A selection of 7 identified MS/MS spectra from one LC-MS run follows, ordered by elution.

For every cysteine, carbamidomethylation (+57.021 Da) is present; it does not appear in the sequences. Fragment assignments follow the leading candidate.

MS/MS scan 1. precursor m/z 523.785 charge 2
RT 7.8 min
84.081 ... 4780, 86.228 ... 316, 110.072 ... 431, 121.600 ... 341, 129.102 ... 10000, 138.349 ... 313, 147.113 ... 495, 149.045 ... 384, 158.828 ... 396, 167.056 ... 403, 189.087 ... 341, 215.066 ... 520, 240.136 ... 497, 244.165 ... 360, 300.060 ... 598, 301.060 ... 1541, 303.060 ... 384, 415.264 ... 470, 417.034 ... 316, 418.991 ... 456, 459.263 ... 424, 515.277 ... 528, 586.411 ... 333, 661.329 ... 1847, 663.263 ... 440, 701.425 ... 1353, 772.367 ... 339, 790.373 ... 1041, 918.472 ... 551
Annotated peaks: {"147.113": "y(1)+ +K", "661.329": "y(6)+", "790.373": "y(7)+ +E", "918.472": "y(8)+ +K", "129.102": "y(1)-H2O+", "772.367": "y(7)-H2O+", "515.277": "precursor-NH3++", "84.081": "Imm-K-NH3"}
Plausible peptides:
#1 KKEPGSWSK	very high
Chemical formula: C47H75N13O14
Explained intensity: 65%

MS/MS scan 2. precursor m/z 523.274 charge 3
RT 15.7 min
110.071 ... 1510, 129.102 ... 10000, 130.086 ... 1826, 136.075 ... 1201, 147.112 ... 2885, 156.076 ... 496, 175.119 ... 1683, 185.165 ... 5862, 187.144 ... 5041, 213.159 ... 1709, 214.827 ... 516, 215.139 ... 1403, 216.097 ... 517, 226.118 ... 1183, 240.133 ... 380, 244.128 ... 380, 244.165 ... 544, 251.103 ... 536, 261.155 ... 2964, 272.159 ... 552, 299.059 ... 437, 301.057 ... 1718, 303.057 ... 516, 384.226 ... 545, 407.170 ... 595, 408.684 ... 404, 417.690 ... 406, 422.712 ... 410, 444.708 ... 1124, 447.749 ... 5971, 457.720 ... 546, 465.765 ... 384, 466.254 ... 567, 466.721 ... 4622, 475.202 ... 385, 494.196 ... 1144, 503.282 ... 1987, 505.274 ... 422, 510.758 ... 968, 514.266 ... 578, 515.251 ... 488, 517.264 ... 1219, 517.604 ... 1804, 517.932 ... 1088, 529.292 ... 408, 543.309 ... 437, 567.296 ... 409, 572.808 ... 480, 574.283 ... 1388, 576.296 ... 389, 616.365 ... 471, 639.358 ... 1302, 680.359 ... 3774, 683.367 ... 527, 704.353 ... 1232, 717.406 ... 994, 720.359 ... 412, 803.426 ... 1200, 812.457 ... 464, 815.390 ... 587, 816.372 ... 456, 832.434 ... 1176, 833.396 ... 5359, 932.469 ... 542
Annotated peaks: {"147.112": "y(1)+ +K", "261.155": "y(2)+ +N", "503.282": "y(4)+ +IE", "616.365": "y(5)+ +I", "717.406": "y(6)+ +T", "832.434": "y(7)+ +D", "529.292": "y(9)++ +PK", "572.808": "y(10)++ +S", "216.097": "b(2)+ +QS", "129.102": "y(1)-H2O+", "130.086": "y(1)-NH3+", "244.128": "y(2)-NH3+", "407.170": "b(4)-NH3+", "494.196": "b(5)-NH3+", "833.396": "b(8)-H2O+", "417.690": "b(8)-NH3++", "517.264": "precursor-H2O+++", "517.604": "precursor-NH3+++", "110.071": "Imm-H"}
Plausible peptides:
#1 QSAHSPKDTIIENK	very high
Chemical formula: C66H110N20O24
Explained intensity: 39%

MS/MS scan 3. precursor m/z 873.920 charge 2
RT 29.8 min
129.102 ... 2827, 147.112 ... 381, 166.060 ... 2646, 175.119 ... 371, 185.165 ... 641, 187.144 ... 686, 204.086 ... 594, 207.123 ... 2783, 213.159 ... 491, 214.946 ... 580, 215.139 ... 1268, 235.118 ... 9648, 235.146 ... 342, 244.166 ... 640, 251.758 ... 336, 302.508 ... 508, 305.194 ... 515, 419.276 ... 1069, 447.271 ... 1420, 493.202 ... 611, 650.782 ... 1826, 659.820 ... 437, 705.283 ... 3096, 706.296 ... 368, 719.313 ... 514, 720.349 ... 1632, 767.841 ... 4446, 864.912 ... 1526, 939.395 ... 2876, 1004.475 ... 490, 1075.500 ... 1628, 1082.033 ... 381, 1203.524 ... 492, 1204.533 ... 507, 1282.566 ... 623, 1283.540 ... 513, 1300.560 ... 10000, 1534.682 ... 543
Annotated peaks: {"147.112": "y(1)+ +K", "493.202": "y(4)+ +DCA", "705.283": "y(6)+ +PD", "939.395": "y(8)+ +PH", "1203.524": "y(10)+ +TY", "1300.560": "y(11)+ +P", "650.782": "y(11)++", "719.313": "y(12)++ +H", "1534.682": "y(13)+ +P", "767.841": "y(13)++", "213.159": "b(2)+ +VL", "447.271": "b(4)+ +PH", "129.102": "y(1)-H2O+", "1282.566": "y(11)-H2O+", "1283.540": "y(11)-NH3+", "185.165": "a(2)+", "419.276": "a(4)+", "864.912": "precursor-H2O++", "207.123": "internal-PH-CO", "235.118": "internal-PH", "1204.533": "y(10)+ isotope"}
Plausible peptides:
#1 VLPHPTYPHPDDCAK	very high
Chemical formula: C78H115N21O23S
Explained intensity: 78%

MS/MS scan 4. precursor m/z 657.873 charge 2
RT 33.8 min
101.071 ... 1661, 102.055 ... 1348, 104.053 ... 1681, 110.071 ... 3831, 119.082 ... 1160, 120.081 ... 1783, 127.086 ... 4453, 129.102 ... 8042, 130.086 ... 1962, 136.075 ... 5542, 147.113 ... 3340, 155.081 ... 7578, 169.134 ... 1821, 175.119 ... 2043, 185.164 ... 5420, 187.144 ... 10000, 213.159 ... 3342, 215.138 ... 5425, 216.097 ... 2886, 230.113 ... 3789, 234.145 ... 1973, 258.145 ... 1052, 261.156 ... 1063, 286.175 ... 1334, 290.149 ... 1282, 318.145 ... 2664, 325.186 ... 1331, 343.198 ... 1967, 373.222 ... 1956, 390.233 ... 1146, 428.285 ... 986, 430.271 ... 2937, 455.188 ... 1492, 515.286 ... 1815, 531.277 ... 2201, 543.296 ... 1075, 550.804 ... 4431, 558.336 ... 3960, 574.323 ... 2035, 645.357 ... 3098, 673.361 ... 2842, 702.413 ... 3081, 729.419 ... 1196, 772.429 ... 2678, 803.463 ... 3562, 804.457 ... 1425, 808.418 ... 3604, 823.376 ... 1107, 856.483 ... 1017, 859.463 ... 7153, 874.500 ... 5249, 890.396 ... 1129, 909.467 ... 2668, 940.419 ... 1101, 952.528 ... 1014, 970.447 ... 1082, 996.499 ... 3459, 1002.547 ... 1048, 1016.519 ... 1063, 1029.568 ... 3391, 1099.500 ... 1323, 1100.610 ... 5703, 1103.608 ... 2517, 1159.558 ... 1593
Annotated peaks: {"175.119": "y(1)+ +R", "373.222": "y(3)+ +PT", "558.336": "y(5)+ +GK", "673.361": "y(6)+ +D", "772.429": "y(7)+ +V", "859.463": "y(8)+ +S", "1029.568": "y(10)+ +GL", "515.286": "y(10)++", "1100.610": "y(11)+ +A", "550.804": "y(11)++", "215.138": "b(2)+ +TL", "286.175": "b(3)+ +A", "343.198": "b(4)+ +G", "325.186": "b(4)-H2O+", "187.144": "a(2)+", "258.145": "internal-GLS"}
Plausible peptides:
#1 TLAGLSVDGKPTR	very high
Chemical formula: C56H99N17O19
Explained intensity: 32%
Likely co-fragmented peptide: GPYSTYAGSPVSK, charge 2, m/z 657.33; its peaks: y(1)+ 147.113, b(2)+ 155.081, y(2)+ 234.145, b(3)+ 318.145, y(7)+ 645.357, y(8)+ 808.418, y(9)+ 909.467, y(10)+ 996.499, y(11)+ 1159.558

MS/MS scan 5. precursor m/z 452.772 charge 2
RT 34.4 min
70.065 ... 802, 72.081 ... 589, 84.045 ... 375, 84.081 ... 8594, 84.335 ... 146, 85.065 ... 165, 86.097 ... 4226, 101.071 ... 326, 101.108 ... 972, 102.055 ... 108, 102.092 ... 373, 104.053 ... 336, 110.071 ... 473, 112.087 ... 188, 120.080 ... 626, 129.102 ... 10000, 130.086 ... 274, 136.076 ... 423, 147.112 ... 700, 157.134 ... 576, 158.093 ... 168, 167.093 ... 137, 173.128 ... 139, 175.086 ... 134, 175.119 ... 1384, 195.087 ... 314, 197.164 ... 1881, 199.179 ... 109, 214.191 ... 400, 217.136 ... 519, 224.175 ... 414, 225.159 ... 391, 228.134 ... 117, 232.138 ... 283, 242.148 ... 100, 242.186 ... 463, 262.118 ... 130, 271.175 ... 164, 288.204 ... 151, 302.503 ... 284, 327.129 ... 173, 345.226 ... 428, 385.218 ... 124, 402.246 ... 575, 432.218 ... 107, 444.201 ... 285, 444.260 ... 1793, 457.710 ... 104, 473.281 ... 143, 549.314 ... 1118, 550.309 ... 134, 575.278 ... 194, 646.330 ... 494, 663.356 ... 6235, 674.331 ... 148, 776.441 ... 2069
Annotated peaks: {"175.119": "y(1)+ +R", "288.204": "y(2)+ +L", "402.246": "y(3)+ +N", "549.314": "y(4)+ +F", "663.356": "y(5)+ +N", "776.441": "y(6)+ +I", "242.186": "b(2)+ +KI", "158.093": "y(1)-NH3+", "271.175": "y(2)-NH3+", "385.218": "y(3)-NH3+", "646.330": "y(5)-NH3+", "224.175": "b(2)-H2O+", "225.159": "b(2)-NH3+", "101.108": "a(1)+", "214.191": "a(2)+", "444.260": "precursor-NH3++", "228.134": "internal-IN", "262.118": "internal-NF", "84.081": "Imm-K-NH3", "86.097": "Imm-L/I", "112.087": "Imm-R-NH3", "120.080": "Imm-F"}
Plausible peptides:
#1 KINFNLR	very high
Chemical formula: C41H69N13O10
Explained intensity: 59%

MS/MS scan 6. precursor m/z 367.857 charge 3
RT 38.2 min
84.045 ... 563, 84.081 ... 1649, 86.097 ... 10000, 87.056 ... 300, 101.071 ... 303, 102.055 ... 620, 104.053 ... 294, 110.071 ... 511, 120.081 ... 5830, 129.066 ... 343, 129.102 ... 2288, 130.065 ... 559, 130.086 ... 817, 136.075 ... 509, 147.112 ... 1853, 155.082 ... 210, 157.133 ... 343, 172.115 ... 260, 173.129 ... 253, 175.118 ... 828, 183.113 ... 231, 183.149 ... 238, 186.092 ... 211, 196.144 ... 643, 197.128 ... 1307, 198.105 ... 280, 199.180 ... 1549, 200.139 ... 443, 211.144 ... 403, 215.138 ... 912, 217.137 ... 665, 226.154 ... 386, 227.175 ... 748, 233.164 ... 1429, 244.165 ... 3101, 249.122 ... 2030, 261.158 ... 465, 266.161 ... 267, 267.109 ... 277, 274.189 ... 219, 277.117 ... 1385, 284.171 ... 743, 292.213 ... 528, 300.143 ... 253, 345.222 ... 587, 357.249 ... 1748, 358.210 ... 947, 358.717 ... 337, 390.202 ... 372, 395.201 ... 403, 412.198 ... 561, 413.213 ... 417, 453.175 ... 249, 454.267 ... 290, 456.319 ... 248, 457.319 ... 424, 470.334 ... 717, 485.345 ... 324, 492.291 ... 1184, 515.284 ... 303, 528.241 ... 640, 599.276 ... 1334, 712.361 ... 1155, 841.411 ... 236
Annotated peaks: {"147.112": "y(1)+ +K", "284.171": "y(2)+ +H", "413.213": "y(3)+ +E", "528.241": "y(4)+ +D", "599.276": "y(5)+ +A", "300.143": "y(5)++", "712.361": "y(6)+ +I", "841.411": "y(7)+ +E", "261.158": "b(2)+ +LF", "390.202": "b(3)+ +E", "129.102": "y(1)-H2O+", "130.086": "y(1)-NH3+", "266.161": "y(2)-H2O+", "395.201": "y(3)-H2O+", "198.105": "y(3)-H2O++", "412.198": "y(7)-H2O++", "233.164": "a(2)+", "249.122": "internal-FE-CO", "267.109": "internal-EH", "277.117": "internal-FE", "453.175": "internal-ADEH", "84.045": "Imm-E-H2O", "84.081": "Imm-K-NH3", "86.097": "Imm-L/I", "102.055": "Imm-E", "110.071": "Imm-H", "120.081": "Imm-F"}
Plausible peptides:
#1 LFEIADEHK	very high
Chemical formula: C50H76N12O16
Explained intensity: 62%

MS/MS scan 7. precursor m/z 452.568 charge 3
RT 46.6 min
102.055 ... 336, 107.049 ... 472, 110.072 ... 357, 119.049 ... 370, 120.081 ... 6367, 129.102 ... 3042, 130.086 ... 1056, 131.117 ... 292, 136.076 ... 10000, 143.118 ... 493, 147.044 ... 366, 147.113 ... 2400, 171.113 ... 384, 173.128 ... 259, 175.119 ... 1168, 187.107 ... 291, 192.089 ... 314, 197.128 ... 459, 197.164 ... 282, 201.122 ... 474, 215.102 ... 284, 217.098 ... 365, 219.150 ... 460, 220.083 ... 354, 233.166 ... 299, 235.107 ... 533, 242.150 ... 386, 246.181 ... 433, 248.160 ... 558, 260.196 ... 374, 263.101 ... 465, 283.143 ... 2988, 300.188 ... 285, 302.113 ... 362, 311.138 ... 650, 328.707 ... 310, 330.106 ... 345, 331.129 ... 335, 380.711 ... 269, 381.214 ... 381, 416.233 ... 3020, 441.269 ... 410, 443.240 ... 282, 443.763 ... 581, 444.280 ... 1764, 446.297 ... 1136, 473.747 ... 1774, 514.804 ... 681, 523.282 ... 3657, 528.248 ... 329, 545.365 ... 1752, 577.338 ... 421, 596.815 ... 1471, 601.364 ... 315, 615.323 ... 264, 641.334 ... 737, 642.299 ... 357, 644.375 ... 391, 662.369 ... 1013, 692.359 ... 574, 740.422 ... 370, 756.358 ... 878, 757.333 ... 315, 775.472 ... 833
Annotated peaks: {"175.119": "y(1)+ +R", "380.711": "y(7)++", "416.233": "y(8)++ +A", "473.747": "y(9)++ +D", "523.282": "y(10)++ +V", "596.815": "y(11)++ +F", "311.138": "b(2)+ +YF", "283.143": "a(2)+", "143.118": "internal-AV-CO", "171.113": "internal-AV", "187.107": "internal-VD-CO", "215.102": "internal-VD", "120.081": "Imm-F", "136.076": "Imm-Y"}
Plausible peptides:
#1 YFVDAGAMAVRR	very high
Chemical formula: C60H94N18O16S
Explained intensity: 52%

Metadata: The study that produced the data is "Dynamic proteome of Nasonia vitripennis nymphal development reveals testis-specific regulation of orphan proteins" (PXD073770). The sample was sourced from Nasonia vitripennis. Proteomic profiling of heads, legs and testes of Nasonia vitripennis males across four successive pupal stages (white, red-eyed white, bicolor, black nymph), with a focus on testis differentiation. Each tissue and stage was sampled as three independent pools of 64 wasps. Proteins were subjected to digestion with trypsin. The measurements were made on Q Exactive HF.